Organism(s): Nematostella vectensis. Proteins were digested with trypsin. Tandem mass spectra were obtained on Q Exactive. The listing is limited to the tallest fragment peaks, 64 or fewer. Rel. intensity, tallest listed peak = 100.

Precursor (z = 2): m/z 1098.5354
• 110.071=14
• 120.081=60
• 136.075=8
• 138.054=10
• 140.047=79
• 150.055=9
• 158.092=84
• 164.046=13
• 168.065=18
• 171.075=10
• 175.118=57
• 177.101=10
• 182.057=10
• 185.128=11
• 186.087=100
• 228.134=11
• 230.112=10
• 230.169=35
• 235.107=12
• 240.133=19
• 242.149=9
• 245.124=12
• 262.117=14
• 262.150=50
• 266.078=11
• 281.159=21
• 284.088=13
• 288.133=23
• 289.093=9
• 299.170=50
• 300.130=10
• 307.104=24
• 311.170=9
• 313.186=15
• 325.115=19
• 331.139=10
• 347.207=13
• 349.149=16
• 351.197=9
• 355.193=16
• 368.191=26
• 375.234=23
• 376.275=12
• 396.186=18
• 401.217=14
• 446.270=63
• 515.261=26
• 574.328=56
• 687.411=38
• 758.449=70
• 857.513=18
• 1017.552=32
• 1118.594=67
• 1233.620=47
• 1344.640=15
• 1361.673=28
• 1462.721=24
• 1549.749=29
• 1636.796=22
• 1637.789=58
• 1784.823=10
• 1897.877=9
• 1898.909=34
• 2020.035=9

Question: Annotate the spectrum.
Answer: 175.118 [y(1)], 262.150 [y(2)], 375.234 [y(3)], 446.270 [y(4)], 574.328 [y(5)], 687.411 [y(6)], 758.449 [y(7)], 857.513 [y(8)], 1017.552 [y(9)], 1118.594 [y(10)], 1233.620 [y(11)], 1361.673 [y(12)], 1462.721 [y(13)], 1549.749 [y(14)], 1636.796 [y(15)], 186.087 [b(2)], 299.170 [b(3)], 245.124 [y(2)-NH3], 1344.640 [y(12)-NH3], 281.159 [b(3)-H2O], 396.186 [b(5)-NH3], 158.092 [a(2)], 185.128 [internal AL], 228.134 [internal LGG], 230.112 [internal TQ], 235.107 [internal FS], 242.149 [internal LQ], 262.117 [internal GGF], 313.186 [internal ALQ], 349.149 [internal GGFS], 120.081 [imm. F]

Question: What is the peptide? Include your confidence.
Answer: NALGGFSSTQDTC(+57.02)VALQALSR
Posterior probability: 0.99

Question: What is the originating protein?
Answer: Alpha-macroglobulin receptor-binding domain-containing protein (NEMVEDRAFT_v1g11150, A7SSB9), residues 336 to 356.

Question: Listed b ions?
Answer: b2 and b3.